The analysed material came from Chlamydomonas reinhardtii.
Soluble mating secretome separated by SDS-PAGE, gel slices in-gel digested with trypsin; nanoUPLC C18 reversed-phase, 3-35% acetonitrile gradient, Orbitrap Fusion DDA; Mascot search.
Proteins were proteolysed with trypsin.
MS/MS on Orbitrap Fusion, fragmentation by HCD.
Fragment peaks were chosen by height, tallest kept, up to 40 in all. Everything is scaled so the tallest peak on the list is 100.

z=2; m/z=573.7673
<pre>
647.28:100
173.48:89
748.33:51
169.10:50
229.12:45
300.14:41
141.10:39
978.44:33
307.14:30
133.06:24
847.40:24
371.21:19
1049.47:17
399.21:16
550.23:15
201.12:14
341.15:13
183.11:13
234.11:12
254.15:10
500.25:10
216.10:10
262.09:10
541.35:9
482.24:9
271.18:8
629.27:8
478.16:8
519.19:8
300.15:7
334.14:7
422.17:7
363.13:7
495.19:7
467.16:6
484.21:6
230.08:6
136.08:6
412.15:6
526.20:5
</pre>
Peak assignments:
307.14  y(2) +C[Carbamidomethyl]K
422.17  y(3) +D
550.23  y(5) +GA
647.28  y(6) +P
748.33  y(7) +T
847.40  y(8) +V
978.44  y(9) +M
1049.47  y(10) +A
169.10  b(2) +PA
300.14  b(3) +M
399.21  b(4) +V
500.25  b(5) +T
629.27  y(6)-H2O
482.24  b(5)-H2O
141.10  a(2)
371.21  a(4)
183.11  internal VT-H2O
201.12  internal VT
341.15  internal PGAD
Possible sequences:
- PAMVTPGADC[Carbamidomethyl]K, 0.99
Modified residues: carbamidomethylation on C10
Matched intensity: 63%
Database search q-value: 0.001
From protein: Fructose-bisphosphate aldolase 1, chloroplastic (ALDCHL, Q42690)
Precursor neutral mass: 1145.520 Da
Residues the ladder does not order: G7-A8, C10-K11